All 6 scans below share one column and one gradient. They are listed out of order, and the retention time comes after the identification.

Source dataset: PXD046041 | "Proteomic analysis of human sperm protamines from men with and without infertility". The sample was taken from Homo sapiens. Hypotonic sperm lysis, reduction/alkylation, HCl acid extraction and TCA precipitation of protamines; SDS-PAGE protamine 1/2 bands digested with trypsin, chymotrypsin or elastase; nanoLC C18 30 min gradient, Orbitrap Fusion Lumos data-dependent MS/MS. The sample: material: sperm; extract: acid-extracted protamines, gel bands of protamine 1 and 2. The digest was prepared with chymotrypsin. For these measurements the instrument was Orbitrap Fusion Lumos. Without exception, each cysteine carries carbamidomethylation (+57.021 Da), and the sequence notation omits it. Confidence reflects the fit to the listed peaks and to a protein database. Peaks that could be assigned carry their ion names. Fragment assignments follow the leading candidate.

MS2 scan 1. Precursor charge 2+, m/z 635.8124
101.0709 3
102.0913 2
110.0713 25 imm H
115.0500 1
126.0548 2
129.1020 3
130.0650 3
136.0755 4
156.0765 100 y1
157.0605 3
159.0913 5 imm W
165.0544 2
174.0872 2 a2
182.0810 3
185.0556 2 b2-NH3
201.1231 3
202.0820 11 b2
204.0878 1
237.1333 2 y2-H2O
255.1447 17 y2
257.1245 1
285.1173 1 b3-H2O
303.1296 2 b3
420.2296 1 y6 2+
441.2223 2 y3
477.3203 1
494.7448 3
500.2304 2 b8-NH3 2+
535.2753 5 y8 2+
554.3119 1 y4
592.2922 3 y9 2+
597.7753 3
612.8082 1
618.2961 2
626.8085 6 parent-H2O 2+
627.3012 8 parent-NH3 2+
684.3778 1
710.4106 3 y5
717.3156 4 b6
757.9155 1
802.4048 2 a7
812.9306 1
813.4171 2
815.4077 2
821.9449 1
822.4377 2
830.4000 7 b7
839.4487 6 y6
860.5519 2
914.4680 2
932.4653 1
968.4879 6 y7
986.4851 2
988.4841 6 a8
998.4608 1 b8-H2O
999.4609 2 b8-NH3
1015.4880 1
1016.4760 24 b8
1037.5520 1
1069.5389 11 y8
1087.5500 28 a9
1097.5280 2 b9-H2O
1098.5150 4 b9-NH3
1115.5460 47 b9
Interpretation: SNTEERLWVH (high)
Elution time: 16.4 minutes

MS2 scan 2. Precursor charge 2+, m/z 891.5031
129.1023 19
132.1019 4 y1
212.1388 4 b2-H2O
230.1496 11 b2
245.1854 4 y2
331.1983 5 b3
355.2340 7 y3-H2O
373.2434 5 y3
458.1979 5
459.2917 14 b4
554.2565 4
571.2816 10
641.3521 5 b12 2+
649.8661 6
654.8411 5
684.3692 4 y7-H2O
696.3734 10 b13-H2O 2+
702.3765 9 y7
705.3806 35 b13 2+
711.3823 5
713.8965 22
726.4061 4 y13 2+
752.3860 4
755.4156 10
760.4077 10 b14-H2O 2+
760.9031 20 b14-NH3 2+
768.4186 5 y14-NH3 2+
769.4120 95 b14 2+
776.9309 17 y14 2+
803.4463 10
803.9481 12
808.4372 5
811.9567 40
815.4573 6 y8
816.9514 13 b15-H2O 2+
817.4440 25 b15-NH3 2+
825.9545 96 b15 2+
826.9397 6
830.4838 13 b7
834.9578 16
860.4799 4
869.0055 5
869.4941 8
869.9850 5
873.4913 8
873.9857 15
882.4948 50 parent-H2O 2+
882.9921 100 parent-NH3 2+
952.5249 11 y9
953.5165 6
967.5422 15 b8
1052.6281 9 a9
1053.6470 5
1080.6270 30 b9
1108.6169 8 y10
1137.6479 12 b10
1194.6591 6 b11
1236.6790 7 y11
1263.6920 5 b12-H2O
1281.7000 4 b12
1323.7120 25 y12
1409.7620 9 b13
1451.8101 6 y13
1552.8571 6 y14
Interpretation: KTTKSQRHLGGSQQLL (high)
Elution time: 12.9 minutes

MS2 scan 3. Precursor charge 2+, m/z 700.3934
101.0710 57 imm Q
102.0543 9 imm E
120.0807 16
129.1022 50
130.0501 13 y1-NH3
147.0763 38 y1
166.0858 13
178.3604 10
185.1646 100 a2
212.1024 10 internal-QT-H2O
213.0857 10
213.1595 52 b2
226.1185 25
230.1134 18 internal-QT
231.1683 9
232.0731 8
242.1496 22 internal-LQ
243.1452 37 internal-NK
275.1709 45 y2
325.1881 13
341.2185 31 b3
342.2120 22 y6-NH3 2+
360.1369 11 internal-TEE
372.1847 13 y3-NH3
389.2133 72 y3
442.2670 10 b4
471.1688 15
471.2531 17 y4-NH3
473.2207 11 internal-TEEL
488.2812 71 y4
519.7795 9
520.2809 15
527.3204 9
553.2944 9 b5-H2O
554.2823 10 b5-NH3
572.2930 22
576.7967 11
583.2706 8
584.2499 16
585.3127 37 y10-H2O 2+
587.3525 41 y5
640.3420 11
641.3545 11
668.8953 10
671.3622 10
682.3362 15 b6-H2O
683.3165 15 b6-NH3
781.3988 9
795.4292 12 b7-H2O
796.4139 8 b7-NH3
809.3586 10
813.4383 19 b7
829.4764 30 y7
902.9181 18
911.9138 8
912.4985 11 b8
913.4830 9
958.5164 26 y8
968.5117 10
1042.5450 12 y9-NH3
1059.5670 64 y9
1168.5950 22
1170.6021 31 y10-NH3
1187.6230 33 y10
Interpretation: VLQTEELVVNKQ (high)
Elution time: 17.9 minutes

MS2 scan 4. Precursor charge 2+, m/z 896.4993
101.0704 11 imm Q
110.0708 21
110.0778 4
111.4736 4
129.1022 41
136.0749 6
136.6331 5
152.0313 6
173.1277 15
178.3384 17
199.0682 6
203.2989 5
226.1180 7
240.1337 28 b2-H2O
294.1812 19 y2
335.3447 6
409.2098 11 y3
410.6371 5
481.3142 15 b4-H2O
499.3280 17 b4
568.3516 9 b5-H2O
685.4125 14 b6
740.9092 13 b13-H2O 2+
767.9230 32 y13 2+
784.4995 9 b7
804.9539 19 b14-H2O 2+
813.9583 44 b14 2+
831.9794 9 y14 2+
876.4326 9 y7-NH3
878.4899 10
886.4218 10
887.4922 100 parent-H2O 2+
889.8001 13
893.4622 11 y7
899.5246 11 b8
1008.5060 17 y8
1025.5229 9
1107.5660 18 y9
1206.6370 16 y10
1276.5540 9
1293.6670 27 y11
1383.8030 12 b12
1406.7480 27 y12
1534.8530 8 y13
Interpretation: Q[+0.9840]KKLSVVDQEKVDKF (high)
Elution time: 15.4 minutes

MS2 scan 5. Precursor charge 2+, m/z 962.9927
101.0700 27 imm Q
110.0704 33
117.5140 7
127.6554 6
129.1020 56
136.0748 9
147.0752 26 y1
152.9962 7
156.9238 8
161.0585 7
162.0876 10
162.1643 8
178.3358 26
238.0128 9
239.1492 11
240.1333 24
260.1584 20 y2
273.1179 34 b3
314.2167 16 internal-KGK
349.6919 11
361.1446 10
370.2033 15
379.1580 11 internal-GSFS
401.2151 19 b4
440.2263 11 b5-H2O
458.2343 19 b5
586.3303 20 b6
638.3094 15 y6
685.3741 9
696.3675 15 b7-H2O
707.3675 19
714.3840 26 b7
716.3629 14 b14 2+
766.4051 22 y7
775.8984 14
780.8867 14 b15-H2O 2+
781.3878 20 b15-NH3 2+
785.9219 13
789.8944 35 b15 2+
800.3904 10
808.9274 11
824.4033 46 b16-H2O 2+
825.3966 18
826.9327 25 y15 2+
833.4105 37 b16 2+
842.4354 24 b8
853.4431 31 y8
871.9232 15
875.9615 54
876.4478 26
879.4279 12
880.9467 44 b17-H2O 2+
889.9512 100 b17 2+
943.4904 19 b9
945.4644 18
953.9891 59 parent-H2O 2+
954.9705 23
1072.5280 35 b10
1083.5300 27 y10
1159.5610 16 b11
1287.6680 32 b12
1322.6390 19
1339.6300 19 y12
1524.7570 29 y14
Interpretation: SGQKGKQQTESKGSFSIQ (high)
Elution time: 12.5 minutes

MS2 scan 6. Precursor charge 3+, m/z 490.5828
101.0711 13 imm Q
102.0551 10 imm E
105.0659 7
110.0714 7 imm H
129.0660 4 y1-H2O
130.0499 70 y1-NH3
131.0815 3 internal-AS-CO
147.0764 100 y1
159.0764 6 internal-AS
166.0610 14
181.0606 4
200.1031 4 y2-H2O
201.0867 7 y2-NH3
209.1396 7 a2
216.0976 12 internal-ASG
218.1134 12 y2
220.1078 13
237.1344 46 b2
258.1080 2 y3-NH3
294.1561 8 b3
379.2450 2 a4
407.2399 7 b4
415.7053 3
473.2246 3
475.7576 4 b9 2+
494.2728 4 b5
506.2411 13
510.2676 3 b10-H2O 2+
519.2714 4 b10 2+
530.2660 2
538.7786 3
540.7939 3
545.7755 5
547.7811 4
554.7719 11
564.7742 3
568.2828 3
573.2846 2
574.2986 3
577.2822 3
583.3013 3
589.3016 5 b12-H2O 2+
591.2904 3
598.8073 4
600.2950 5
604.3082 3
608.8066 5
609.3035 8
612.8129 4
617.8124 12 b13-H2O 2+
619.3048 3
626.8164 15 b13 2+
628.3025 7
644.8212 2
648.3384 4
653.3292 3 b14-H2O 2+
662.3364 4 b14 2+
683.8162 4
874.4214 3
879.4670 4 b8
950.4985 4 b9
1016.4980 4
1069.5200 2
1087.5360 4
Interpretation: VHGLSKEQASASGAQ (high)
Elution time: 11.6 minutes